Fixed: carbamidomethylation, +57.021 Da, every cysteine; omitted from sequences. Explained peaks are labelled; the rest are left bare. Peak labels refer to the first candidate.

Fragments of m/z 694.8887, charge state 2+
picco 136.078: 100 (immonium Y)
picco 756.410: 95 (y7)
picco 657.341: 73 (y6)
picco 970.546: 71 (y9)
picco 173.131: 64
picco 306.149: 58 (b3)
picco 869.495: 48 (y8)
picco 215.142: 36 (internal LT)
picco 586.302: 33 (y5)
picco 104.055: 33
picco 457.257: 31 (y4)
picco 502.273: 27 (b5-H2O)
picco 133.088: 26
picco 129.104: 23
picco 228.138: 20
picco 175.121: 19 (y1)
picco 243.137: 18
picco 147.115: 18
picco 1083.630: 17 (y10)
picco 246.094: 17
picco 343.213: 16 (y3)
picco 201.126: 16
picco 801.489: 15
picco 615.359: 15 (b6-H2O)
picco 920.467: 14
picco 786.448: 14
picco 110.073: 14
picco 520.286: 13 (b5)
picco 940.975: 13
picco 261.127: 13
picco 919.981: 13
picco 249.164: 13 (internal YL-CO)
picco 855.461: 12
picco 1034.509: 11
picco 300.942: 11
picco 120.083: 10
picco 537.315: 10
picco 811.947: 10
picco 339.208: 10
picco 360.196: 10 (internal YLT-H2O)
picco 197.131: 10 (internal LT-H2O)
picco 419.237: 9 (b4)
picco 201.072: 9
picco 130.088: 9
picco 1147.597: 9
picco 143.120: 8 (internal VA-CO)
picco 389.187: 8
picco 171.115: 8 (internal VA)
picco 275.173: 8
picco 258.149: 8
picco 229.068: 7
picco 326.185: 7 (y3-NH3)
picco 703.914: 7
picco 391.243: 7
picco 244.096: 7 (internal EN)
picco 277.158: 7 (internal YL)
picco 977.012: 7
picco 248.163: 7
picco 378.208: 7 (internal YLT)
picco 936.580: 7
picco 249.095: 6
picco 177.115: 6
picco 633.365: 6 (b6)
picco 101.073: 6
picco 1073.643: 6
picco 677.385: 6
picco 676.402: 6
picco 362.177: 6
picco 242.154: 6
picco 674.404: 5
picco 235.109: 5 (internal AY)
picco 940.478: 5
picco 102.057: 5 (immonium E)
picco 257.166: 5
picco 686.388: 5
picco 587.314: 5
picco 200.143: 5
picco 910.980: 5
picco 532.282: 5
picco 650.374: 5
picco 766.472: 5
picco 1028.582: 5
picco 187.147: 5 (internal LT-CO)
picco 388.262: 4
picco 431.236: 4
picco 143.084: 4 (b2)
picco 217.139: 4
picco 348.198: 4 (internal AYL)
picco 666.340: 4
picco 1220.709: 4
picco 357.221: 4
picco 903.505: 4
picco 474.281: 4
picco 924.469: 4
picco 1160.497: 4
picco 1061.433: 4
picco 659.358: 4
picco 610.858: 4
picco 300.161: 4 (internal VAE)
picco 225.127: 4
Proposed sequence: AAYLTLVAENPAR
Conf.: near certain
Mods: none | Elemental formula: C62H101N17O19 | Precursor error: +12.1 ppm | Explained intensity: 54% | Bond coverage: 10 of 12 | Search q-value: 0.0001 | Protein match: Thymidylate kinase (tmk, A0AAW8R622) | Taxon: Carnobacterium divergens

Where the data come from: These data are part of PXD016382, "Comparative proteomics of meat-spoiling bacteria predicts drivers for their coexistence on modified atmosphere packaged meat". Sample conditions: material: bacterial cells; medium: meat simulation medium; time: exponential growth phase. Protease: trypsin. Acquisition details: instrument Q Exactive HF-X, fragmentation HCD.